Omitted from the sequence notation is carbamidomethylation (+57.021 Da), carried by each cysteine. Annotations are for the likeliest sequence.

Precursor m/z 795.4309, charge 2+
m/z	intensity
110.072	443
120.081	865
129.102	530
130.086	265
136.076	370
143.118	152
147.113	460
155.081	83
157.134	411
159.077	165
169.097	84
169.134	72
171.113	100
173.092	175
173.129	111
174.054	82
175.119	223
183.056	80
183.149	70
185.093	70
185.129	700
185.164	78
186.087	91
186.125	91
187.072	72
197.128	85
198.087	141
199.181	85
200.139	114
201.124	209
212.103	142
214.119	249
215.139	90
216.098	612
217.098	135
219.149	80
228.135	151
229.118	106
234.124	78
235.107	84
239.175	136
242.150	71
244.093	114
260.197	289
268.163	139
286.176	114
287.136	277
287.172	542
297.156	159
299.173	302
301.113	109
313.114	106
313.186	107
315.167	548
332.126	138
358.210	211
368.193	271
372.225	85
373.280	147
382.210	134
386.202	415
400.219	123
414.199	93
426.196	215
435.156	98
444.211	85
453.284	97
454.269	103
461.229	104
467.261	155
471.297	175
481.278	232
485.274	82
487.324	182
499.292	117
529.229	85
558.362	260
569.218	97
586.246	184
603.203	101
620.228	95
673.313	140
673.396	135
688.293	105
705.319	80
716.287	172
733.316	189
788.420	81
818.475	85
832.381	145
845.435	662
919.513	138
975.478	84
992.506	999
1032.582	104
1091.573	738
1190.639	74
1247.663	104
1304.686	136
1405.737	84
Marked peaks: y_9 = 992.506, imm F = 120.081, y_10 = 1091.573, b_2 = 185.129, y_8 = 845.435, TGG internal = 216.098, TGGV internal = 315.167, y_1-H2O = 129.102, y_1 = 147.113, a_2 = 157.134, ANL internal = 299.173, y_2 = 260.197, ATGG internal = 287.136, y_1-NH3 = 130.086, y_5 = 558.362, GGV internal = 214.119, b_6-H2O = 481.278, y_4 = 487.324, a_6 = 471.297, y_3 = 373.280, TGG-H2O internal = 198.087, b_3-H2O = 268.163, y_13 = 1304.686, b_5-H2O = 382.210, b_5 = 400.219, b_6 = 499.292, b_3 = 286.176, DAN internal = 301.113, GGVV internal = 313.186, y_12 = 1247.663, DANL internal = 414.199, a_5 = 372.225, y_14 = 1405.737, y_9-NH3 = 975.478, y_7 = 788.420, y_11 = 1190.639
Suggested sequence: IATGGVVFGDDANLIK (confidence 99%)
Error: +0.7 ppm
Bond coverage: 13 of 15
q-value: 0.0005
Protein match: Heat shock protein 60 (Hsp60, A0A2H1WYZ7)
Measured neutral mass: 1588.847 Da
Residues whose order the peaks leave open: I1-A2

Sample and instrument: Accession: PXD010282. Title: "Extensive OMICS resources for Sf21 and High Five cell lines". Species listed for the study: Spodoptera frugiperda and Trichoplusia ni. Sample conditions: strain: Sf21; material: cells; extract: tryptic peptides, high pH reversed-phase prefractionated; method: MaxQuant Andromeda peak list, HCD FTMS. enzyme=trypsin. Fragment peaks have been charge-reduced to 1+ wherever their charge could be determined.